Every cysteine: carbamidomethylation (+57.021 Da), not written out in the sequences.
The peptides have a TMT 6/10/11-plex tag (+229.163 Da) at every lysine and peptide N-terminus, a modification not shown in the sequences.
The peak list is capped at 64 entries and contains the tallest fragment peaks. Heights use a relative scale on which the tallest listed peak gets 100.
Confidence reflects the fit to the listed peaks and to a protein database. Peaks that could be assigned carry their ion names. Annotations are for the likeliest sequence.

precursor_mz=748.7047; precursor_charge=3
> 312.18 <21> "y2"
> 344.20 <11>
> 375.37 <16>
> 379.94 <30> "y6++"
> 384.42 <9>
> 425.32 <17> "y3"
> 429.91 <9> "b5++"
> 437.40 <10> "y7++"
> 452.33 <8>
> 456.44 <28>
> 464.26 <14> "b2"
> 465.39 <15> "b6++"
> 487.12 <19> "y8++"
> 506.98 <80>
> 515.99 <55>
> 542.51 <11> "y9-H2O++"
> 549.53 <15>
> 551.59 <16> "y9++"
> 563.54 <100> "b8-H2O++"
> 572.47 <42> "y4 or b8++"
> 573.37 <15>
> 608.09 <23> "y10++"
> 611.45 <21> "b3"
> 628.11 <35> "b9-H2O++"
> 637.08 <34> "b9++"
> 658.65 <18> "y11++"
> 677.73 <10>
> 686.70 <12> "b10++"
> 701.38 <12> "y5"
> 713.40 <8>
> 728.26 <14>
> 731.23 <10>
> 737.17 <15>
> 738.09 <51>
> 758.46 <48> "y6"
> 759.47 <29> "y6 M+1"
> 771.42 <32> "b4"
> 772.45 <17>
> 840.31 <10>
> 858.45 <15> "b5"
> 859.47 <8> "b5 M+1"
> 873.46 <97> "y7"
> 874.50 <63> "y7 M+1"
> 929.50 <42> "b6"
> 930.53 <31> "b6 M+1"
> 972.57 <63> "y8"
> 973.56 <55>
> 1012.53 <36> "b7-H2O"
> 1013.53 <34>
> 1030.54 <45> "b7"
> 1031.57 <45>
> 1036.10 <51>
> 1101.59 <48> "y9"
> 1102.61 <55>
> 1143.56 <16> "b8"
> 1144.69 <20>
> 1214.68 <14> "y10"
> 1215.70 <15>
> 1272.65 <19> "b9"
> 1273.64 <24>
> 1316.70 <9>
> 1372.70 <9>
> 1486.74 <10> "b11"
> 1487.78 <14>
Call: SFFCSATLEVDGEFLHR
Confidence: confident, 99%
Formula: C98[13C]4H151N24[15N]O30S
Calculated monoisotopic mass: 2243.0884 Da
Matched intensity: 60%
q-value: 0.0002
Protein: Intercellular adhesion molecule 3 (ICAM3, P32942)
Position in protein: 372-388
Neutral mass: 2243.092 Da
Stretches of unproven order: S1-F2, E13-F14, H16-R17

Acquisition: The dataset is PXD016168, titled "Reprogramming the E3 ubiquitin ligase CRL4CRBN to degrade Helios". Sample source (organism): Homo sapiens. Conditions of this sample: run type: fraction series; strain: Jurkat; material: cells; health: T-cell acute lymphoblastic leukemia cell line; time: 4 hours; tmt channels: vehicle (DMSO) x3, ALV1 1 µM, ALV2 1 µM; fraction: 15. Digestion protease: trypsin. Fragment spectra were generated by CID and measured on Orbitrap Fusion Lumos. The fragment scans are low resolution (about ±0.5 m/z).